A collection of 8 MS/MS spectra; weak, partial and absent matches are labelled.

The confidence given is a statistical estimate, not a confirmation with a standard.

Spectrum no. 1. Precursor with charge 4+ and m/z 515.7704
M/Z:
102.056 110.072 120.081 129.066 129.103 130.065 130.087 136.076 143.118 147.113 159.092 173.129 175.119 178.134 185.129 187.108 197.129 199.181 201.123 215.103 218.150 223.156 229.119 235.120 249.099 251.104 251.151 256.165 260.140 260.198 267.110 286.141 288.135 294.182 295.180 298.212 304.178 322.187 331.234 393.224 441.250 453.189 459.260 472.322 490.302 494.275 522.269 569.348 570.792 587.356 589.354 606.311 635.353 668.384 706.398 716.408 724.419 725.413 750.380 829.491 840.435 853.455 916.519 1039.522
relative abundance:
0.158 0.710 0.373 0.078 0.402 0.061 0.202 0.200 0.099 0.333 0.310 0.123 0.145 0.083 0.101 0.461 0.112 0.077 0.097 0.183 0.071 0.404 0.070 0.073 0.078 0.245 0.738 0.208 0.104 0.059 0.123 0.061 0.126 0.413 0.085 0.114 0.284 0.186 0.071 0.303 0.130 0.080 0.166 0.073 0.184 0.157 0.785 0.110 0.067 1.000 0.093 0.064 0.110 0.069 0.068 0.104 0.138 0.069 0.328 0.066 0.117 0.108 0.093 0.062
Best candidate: HLAAEIDVATWEHPPVFK, high
Modified residues: none | Monoisotopic mass: 2059.0527 Da | Protein match: Phosphoribosylformylglycinamidine cyclo-ligase (NCU00177, Q7RXB0) | Species: Neurospora crassa | Observed mass: 2059.052 Da | Order not shown by the fragments: H1-L2, T10-W11
Fragment ions: 102.056 immonium E | 110.072 immonium H | 120.081 immonium F | 129.103 y1-H2O | 130.087 y1-NH3 | 147.113 y1 | 159.092 immonium W | 185.129 internal LA | 187.108 internal DV-CO | 197.129 y3++ | 201.123 internal ID-CO | 215.103 internal DV | 223.156 a2 | 229.119 internal ID | 235.120 internal HP | 249.099 internal EH-H2O | 251.151 b2 | 256.165 internal LAA | 260.140 internal TW-CO | 267.110 internal EH | 286.141 internal DVA | 288.135 internal TW | 294.182 y2 | 304.178 b3-H2O | 322.187 b3 | 393.224 b4 | 441.250 internal PPVF | 453.189 internal WEH | 490.302 y4 | 494.275 a5 | 522.269 b5 | 570.792 y9++ | 587.356 y5 | 606.311 y10++ | 635.353 b6 | 724.419 y6 | 750.380 b7 | 853.455 y7

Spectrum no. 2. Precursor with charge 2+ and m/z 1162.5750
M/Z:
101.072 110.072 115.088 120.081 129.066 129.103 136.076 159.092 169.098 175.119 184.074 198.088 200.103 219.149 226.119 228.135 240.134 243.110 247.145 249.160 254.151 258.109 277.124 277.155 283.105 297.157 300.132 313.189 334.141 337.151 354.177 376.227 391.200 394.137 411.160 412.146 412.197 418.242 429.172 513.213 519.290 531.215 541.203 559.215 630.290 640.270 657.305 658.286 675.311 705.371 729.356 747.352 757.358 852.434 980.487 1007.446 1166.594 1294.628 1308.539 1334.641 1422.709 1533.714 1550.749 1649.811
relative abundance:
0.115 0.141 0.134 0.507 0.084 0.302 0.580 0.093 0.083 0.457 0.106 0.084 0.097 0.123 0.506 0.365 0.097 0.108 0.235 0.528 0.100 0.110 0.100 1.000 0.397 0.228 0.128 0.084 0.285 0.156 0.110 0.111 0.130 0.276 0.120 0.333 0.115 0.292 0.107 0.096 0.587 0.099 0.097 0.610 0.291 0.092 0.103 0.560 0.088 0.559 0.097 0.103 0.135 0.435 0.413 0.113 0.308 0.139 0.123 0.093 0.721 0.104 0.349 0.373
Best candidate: GNAGEFVVQGAQSVQFWTGSVR, high
Modified residues: none | Monoisotopic mass: 2323.1345 Da | Protein match: Uncharacterized protein (NCU09693, V5IL77) | Species: Neurospora crassa | Observed mass: 2323.135 Da | Order not shown by the fragments: G1-A3, F6-V7, G10-A11, S13-V14, G19-V21
Fragment ions: 101.072 immonium Q | 120.081 immonium F | 129.066 internal AG | 159.092 immonium W | 175.119 y1 | 200.103 internal AQ | 219.149 internal FV-CO | 228.135 internal VQ | 243.110 b3 | 247.145 internal FV | 258.109 internal AGE | 283.105 b4-NH3 | 300.132 b4 | 334.141 internal GEF | 411.160 b5-H2O | 412.146 b5-NH3 | 418.242 y4 | 429.172 b5 | 519.290 y5 | 559.215 b6-NH3 | 657.305 b7-H2O | 658.286 b7-NH3 | 675.311 b7 | 705.371 y6 | 757.358 b8-NH3 | 852.434 y7 | 980.487 y8 | 1166.594 y10 | 1294.628 y11 | 1422.709 y13 | 1533.714 y14-NH3 | 1550.749 y14 | 1649.811 y15

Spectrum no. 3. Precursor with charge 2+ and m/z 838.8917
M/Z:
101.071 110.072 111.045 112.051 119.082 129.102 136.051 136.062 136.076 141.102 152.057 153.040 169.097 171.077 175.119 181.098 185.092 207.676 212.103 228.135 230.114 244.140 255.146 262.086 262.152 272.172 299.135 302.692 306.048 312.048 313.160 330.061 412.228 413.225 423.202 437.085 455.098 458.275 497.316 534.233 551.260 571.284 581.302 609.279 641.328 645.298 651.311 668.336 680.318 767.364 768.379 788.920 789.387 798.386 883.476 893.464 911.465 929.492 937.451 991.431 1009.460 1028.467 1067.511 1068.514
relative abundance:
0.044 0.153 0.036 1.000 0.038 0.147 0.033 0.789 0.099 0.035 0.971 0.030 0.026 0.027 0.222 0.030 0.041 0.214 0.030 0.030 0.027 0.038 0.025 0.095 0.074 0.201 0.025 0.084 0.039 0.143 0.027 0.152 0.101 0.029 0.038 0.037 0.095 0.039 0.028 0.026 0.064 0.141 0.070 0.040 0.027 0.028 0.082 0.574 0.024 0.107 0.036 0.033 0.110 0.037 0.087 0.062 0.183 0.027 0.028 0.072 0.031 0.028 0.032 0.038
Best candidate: SRS(ph)VVANSQPPGGNQV, medium; else S(ph)RSVVANSQPPGGNQV, very low
Protein match: Mechanosensitive ion channel protein (NCU04207, Q1K7D0) | Species: Neurospora crassa | Observed mass: 1675.769 Da
Fragment ions (best match): 101.071 immonium Q | 228.135 y2-H2O | 244.140 b2 | 313.160 b3-H3PO4 | 412.228 b4-H3PO4 | 571.284 y6 | 609.279 b5 | 651.311 y7-NH3 | 668.336 y7 | 680.318 b6 | 911.465 b9-H3PO4 | 991.431 b9-H2O | 1009.460 b9 | 1068.514 y11

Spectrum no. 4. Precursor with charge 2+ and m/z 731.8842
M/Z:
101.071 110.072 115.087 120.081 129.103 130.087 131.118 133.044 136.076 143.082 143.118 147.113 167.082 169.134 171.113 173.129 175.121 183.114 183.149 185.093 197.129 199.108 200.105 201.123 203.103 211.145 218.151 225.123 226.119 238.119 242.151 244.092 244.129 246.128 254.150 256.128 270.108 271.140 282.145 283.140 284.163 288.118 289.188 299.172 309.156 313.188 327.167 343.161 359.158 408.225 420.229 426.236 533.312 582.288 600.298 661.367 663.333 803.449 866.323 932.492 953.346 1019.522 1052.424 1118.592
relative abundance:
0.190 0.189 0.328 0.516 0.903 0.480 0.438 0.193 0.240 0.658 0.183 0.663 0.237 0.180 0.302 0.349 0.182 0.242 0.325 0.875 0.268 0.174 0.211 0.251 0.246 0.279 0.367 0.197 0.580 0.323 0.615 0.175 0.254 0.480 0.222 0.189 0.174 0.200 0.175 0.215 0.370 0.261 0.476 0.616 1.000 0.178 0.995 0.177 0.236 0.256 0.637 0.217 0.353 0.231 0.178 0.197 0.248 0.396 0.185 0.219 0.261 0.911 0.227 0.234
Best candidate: AATTVSEAAQLMAAK, high
Modified residues: none | Monoisotopic mass: 1461.7497 Da | Protein match: Mitochondrial ribosomal protein subunit S4 (NCU10311, A7UXE7) | Species: Neurospora crassa | Observed mass: 1461.754 Da | Order not shown by the fragments: none
Fragment ions: 101.071 immonium Q | 115.087 a2 | 129.103 y1-H2O | 130.087 y1-NH3 | 143.082 b2 | 147.113 y1 | 201.123 y2-NH3 | 218.151 y2 | 226.119 b3-H2O | 244.129 b3 | 270.108 internal SEA-H2O | 271.140 internal AAQ | 288.118 internal SEA | 289.188 y3 | 313.188 internal AQL | 327.167 b4-H2O | 359.158 internal SEAA | 420.229 y4 | 426.236 b5-H2O | 533.312 y5 | 661.367 y6 | 803.449 y8 | 932.492 y9 | 1019.522 y10 | 1118.592 y11

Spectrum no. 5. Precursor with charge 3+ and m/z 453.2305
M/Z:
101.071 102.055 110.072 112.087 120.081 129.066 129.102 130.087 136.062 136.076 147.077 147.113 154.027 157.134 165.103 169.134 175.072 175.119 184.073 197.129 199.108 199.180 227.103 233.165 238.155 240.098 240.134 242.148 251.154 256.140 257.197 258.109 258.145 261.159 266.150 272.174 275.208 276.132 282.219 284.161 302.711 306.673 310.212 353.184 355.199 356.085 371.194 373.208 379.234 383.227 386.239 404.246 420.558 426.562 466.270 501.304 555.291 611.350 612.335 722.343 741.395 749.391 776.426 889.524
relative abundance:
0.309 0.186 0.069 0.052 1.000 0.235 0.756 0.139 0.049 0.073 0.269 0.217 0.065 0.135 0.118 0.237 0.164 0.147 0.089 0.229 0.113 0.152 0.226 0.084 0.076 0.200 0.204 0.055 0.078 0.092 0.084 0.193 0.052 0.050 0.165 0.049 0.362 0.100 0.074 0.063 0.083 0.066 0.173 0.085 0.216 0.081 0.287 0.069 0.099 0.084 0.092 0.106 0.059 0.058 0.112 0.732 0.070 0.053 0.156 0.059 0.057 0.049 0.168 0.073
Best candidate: SST(ph)LIFQPEKK, medium; else SS(ph)TLIFQPEKK, very low; else S(ph)STLIFQPEKK, very low
Protein match: Calcineurin binding protein (NCU01504, Q1K5K7) | Species: Neurospora crassa | Observed mass: 1356.670 Da
Fragment ions (best match): 101.071 immonium Q | 102.055 immonium E | 120.081 immonium F | 129.102 y1-H2O | 130.087 y1-NH3 | 147.077 a2 | 147.113 y1 | 175.072 b2 | 199.108 internal PE-CO | 227.103 internal PE | 233.165 internal IF-CO | 240.134 internal EK-H2O | 242.148 y4-H2O++ | 251.154 y4++ | 257.197 y2-H2O | 258.109 b3-H3PO4 | 258.145 internal EK | 261.159 internal IF | 275.208 y2 | 276.132 internal FQ | 306.673 y5-NH3++ | 355.199 internal PEK | 356.085 b3 | 371.194 b4-H3PO4 | 386.239 y3-H2O | 404.246 y3 | 501.304 y4 | 611.350 y5-H2O | 612.335 y5-NH3 | 776.426 y6 | 889.524 y7

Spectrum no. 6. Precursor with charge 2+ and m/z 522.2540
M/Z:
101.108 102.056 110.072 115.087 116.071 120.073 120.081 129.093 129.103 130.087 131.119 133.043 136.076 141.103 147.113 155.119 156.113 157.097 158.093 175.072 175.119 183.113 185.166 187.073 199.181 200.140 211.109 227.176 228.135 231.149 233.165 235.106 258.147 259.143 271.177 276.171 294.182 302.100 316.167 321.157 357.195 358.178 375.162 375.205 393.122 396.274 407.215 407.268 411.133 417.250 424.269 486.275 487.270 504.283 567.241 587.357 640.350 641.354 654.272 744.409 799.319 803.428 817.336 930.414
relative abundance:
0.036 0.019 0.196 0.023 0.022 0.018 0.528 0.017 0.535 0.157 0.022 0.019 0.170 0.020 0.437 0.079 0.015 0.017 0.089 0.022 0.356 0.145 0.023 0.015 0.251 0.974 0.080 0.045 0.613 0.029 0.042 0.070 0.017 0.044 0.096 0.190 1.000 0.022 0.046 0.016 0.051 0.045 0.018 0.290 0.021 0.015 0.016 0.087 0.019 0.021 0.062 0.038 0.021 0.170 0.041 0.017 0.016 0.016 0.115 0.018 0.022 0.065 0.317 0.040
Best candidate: IIYSC(cam)MTR, high
Modified residues: carbamidomethylation on C5 | Monoisotopic mass: 1042.4940 Da | Protein match: Sterol-4-alpha-carboxylate 3-dehydrogenase ERG26, decarboxylating (NCU02693, Q7SH36) | Species: Neurospora crassa | Observed mass: 1042.493 Da | Order not shown by the fragments: none
Fragment ions: 133.043 immonium C(cam) | 136.076 immonium Y | 158.093 y1-NH3 | 175.119 y1 | 199.181 a2 | 227.176 b2 | 259.143 y2-NH3 | 276.171 y2 | 393.122 internal YSC(cam)-H2O | 407.215 y3 | 411.133 internal YSC(cam) | 567.241 y4 | 654.272 y5 | 799.319 y6-H2O | 817.336 y6 | 930.414 y7

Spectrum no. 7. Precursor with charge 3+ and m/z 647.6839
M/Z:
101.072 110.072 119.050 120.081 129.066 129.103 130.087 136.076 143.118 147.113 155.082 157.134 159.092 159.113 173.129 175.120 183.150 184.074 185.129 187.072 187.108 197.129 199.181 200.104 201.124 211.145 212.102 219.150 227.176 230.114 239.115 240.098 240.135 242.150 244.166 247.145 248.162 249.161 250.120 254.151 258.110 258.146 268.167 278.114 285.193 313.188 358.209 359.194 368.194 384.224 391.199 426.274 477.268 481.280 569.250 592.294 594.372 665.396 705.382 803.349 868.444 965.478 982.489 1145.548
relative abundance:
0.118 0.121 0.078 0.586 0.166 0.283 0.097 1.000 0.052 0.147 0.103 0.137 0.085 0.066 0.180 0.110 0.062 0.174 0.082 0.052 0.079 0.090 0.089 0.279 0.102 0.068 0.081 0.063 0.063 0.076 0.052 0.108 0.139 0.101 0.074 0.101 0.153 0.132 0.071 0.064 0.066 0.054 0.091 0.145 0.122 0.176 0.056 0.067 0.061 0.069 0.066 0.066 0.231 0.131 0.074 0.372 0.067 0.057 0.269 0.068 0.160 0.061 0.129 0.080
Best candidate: AGALLASVLYNYIDTQTK, high
Modified residues: none | Monoisotopic mass: 1940.0255 Da | Protein match: MFS phosphate transporter (NCU07375, Q7S2I7) | Species: Neurospora crassa | Observed mass: 1940.030 Da | Order not shown by the fragments: A1-G2, A6-L9, T15-Q16
Fragment ions: 101.072 a2 | 129.066 b2 | 129.103 y1-H2O | 130.087 y1-NH3 | 136.076 immonium Y | 147.113 y1 | 157.134 internal AL-CO | 159.113 internal SV-CO | 185.129 internal AL | 187.108 internal SV | 199.181 internal LL-CO | 200.104 b3 | 212.102 internal TQ-H2O | 227.176 internal LL | 230.114 internal TQ | 240.135 internal ASV-H2O | 242.150 internal GAL | 248.162 y2 | 250.120 internal YN-CO | 258.146 internal ASV | 278.114 internal YN | 285.193 a4 | 313.188 b4 | 358.209 y3-H2O | 359.194 y3-NH3 | 391.199 internal LYN | 426.274 b5 | 477.268 y4 | 592.294 y5 | 665.396 b8-H2O | 705.382 y6 | 868.444 y7 | 982.489 y8 | 1145.548 y9

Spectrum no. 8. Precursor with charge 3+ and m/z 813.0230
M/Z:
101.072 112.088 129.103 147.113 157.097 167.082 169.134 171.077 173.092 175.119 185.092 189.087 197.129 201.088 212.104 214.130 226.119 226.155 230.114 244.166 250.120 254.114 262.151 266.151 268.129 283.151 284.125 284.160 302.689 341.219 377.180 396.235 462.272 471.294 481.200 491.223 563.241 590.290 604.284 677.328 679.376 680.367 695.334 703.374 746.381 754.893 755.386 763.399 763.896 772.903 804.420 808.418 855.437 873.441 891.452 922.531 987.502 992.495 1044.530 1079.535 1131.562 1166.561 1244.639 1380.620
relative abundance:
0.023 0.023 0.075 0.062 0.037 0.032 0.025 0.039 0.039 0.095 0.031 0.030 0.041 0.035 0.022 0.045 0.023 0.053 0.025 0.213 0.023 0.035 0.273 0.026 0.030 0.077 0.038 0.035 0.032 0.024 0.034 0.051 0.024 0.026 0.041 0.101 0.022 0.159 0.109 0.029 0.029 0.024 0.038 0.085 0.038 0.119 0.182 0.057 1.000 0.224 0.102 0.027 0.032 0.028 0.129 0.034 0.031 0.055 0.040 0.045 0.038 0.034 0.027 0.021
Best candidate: EATQS(ph)PVLT(ph)PSSSTSTLVNDSR, medium; else EAT(ph)QSPVLT(ph)PSSSTSTLVNDSR, very low; else EATQS(ph)PVLTPS(ph)SSTSTLVNDSR, very low
Protein match: Serine/threonine-protein phosphatase 2A 56 kDa regulatory subunit (NCU03786, Q7S7P2) | Species: Neurospora crassa | Observed mass: 2436.047 Da
Fragment ions (best match): 101.072 immonium Q | 112.088 immonium R-NH3 | 173.092 a2 | 175.119 y1 | 201.088 b2 | 262.151 y2 | 284.125 b3-H2O | 377.180 y3 | 491.223 y4 | 590.290 y5 | 695.334 b7-H3PO4 | 703.374 y6 | 804.420 y7 | 808.418 b8-H3PO4 | 873.441 y8-H2O | 891.452 y8 | 992.495 y9 | 1079.535 y10 | 1166.561 y11

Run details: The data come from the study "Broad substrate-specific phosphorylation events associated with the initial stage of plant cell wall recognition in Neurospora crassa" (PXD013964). The sample was sourced from Neurospora crassa. Protein cleavage by trypsin. Acquisition was done on Q Exactive.